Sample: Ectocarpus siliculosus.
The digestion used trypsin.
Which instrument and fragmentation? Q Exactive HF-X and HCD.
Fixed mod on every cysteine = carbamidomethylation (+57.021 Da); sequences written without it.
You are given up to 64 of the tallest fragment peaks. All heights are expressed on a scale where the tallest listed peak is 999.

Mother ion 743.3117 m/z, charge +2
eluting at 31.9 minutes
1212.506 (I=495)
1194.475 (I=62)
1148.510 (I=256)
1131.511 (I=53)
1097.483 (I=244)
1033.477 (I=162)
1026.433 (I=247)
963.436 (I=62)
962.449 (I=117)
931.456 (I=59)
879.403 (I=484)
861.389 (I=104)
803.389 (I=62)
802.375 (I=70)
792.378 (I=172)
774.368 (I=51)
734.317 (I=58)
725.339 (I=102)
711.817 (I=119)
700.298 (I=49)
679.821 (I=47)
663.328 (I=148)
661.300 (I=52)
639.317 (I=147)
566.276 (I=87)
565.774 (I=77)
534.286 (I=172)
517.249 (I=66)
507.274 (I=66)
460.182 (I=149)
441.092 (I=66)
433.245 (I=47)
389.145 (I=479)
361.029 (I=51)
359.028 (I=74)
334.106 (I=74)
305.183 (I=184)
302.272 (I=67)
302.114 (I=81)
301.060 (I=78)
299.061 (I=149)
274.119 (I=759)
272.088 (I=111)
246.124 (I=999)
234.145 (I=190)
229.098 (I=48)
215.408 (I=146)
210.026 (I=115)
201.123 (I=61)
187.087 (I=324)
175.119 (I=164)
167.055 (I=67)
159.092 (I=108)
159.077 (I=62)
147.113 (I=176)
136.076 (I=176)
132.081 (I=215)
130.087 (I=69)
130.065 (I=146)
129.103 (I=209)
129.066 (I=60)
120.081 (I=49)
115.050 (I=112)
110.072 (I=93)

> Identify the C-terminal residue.
Lysine, K.

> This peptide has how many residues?
The peptide is 13 residues long.

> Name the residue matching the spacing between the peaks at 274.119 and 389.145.
The two peaks differ by 115.026; this matches aspartate (D), residue mass 115.027.

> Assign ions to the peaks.
147.11 y1, 234.15 y2, 305.18 y3, 433.25 y4, 534.29 y5, 663.33 y6, 792.38 y7, 879.40 y8, 1026.43 y9, 1097.48 y10, 1212.51 y11, 274.12 b2, 389.15 b3, 460.18 b4, 129.10 y1-H2O, 130.09 y1-NH3, 774.37 y7-H2O, 861.39 y8-H2O, 962.45 y9-CH4SO, 1033.48 y10-CH4SO, 1148.51 y11-CH4SO, 1194.48 y11-H2O, 246.12 a2, 734.32 precursor-H2O 2+, 159.08 internal AS, 302.11 internal WD, 334.11 internal DAM[+15.9949], 159.09 Imm-W

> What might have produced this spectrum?
SWDAM[+15.9949]SEETQASK
Probability: 99%

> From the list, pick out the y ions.
y1, y2, y3, y4, y5, y6, y7, y8, y9, y10 and y11.

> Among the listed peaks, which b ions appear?
b2, b3 and b4.